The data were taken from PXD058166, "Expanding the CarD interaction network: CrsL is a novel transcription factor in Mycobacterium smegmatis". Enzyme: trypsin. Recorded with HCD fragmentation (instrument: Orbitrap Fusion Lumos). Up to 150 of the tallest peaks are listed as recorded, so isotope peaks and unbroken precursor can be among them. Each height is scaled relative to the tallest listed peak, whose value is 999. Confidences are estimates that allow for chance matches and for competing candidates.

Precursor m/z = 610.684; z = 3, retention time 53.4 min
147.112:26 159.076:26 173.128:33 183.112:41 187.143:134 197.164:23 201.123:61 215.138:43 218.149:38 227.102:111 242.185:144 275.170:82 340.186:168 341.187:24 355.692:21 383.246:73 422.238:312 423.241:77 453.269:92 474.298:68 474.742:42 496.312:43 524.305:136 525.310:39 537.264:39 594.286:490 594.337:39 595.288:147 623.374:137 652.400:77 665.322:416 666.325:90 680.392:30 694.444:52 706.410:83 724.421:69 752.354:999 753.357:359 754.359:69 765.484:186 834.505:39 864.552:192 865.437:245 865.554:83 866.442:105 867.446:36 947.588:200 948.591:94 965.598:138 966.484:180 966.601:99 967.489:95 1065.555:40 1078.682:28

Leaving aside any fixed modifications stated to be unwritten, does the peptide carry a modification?
None to report.

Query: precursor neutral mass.
It comes to 1829.030 Da, via (m/z − 1.00728) × 3.

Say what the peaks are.
- 752.354: y8
- 594.286: y6
- 665.322: y7
- 753.357: y8 isotope
- 422.238: y4
- 865.437: y9
- 947.588: b9-H2O
- 864.552: b8
- 765.484: b7
- 966.484: y10
- 340.186: internal PEI
- 595.288: y6 isotope
- 242.185: b2
- 965.598: b9
- 623.374: internal PEILAV
- 524.305: internal PEILA
- 187.143: internal TL-CO
- 227.102: internal PE
- 866.442: y9 isotope
- 966.601: b9 isotope
- 967.489: y10 isotope
- 948.591: b9-H2O isotope
- 453.269: internal PEIL
- 666.325: y7 isotope
- 865.554: b8 isotope
- 275.170: y3
- 423.241: y4 isotope
- 383.246: b7^2
- 754.359: y8 2nd isotope
- 474.298: b9-H2O^2
- 201.123: y2-NH3
- 694.444: b6
- 215.138: internal TL
- 474.742: y10-H2O^2
- 1065.555: y11
- 537.264: y5
- 525.310: internal PEILA isotope
- 218.149: y2
- 867.446: y9 2nd isotope
- 1078.682: b10
- 147.112: y1
- 159.076: internal SA
- 341.187: internal PEI isotope

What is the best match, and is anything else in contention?
LKPEILAVTLSAGDFGAK
Probability correct: 99%

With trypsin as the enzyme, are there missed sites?
The peptide contains none.

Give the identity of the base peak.
What appears at m/z 752.354 is y8, namely the last 8 residues (SAGDFGAK), charge 1+.

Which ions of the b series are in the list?
b2, b6, b7, b8, b9 and b10.

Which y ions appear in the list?
y1, y2, y3, y4, y5, y6, y7, y8, y9, y10 and y11.